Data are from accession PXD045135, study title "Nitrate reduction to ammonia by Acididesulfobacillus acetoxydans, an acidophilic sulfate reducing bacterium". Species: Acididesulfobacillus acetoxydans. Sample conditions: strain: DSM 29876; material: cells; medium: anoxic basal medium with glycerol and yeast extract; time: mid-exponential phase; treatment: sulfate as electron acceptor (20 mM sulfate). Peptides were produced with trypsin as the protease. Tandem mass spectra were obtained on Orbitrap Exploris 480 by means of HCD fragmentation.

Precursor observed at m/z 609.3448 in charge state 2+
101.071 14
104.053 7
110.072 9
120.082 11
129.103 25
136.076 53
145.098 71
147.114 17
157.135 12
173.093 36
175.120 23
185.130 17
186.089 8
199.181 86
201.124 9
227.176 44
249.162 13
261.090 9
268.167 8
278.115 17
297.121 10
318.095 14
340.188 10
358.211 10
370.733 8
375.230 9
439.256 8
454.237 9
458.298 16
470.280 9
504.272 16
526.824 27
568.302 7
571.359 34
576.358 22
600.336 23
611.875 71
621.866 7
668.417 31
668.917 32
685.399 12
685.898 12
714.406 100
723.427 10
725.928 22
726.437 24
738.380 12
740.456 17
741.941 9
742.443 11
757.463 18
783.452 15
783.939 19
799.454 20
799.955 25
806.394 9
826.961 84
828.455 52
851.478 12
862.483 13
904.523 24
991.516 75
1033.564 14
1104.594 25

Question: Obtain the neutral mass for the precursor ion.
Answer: From (m/z − 1.00728) × 2 we get 1216.675 Da.

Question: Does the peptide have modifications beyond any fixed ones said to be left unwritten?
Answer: No, none to report.

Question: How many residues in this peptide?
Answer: Number of residues: 10.

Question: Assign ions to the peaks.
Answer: y(1)+ +K = 147.114 | y(3)+ +VE = 375.230 | y(7)+ = 828.455 | y(8)+ +Y = 991.516 | y(9)+ +L = 1104.594 | b(2)+ +LL = 227.176 | b(4)+ +YN = 504.272 | b(6)+ +PI = 714.406 | y(1)-H2O+ = 129.103 | a(2)+ = 199.181 | p-H2O++ = 600.336 | internal PIE = 340.188 | internal PIEV = 439.256 | internal PIEVE = 568.302 | imm Y = 136.076

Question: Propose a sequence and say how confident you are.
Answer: LLYNPIEVEK
Estimated confidence: 99%
Not ruled out: none close

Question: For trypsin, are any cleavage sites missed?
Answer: None.

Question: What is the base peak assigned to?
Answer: The peak at m/z 714.406 belongs to b(6)+, i.e. the first 6 residues (LLYNPI), charge 1+.